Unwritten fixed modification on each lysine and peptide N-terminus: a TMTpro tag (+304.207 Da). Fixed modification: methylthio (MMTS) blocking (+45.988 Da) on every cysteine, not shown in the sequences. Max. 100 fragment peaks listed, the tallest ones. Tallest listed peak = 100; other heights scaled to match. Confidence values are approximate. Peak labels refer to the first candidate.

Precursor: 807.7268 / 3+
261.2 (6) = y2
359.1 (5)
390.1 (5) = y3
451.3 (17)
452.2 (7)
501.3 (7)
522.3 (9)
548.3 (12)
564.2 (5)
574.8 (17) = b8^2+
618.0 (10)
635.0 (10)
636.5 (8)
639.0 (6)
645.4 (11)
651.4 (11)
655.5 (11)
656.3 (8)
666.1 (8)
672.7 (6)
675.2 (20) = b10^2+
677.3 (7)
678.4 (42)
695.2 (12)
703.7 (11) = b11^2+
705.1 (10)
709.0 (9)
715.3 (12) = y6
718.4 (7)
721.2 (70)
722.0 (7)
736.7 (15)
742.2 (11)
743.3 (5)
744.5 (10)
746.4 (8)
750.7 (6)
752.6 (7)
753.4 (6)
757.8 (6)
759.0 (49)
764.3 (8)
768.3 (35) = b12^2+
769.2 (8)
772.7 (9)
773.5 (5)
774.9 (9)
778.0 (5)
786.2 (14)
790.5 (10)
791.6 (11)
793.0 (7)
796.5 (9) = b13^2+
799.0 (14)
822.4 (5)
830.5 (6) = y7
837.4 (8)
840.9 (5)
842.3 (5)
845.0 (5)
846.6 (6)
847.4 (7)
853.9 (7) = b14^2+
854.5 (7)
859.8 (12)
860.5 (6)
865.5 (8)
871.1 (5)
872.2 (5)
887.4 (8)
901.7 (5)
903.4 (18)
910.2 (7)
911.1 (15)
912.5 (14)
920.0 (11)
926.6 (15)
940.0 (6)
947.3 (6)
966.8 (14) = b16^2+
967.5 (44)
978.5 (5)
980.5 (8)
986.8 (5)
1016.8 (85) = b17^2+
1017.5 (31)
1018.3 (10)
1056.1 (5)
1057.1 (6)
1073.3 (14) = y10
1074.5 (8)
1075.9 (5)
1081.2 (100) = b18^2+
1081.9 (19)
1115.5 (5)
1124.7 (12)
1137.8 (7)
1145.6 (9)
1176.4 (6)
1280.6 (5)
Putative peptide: SVHCQAGDTVGEGDLLVELE, 99%
PTMs: only the fixed ones; Precursor mass error: +2.5 ppm; Bonds covered: 9 of 19; From protein: Propionyl-CoA carboxylase alpha chain, mitochondrial (PCCA, P05165); Taxon: Homo sapiens; Measured neutral mass: 2420.159 Da; Residues whose order the peaks leave open: S1-D8, T9-V10, L19-E20

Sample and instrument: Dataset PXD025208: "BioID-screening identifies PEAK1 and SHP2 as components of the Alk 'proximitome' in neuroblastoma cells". Sample source (organism): Homo sapiens. Sample conditions: strain: neuroblastoma cell line expressing inducible ALK-BirA*; material: cells; extract: streptavidin pull-down of biotinylated proteins. Protein digestion was performed with trypsin. Fragmentation: CID; instrument: Orbitrap Fusion Lumos. Fragments were measured at unit resolution, so match them within 0.5 m/z.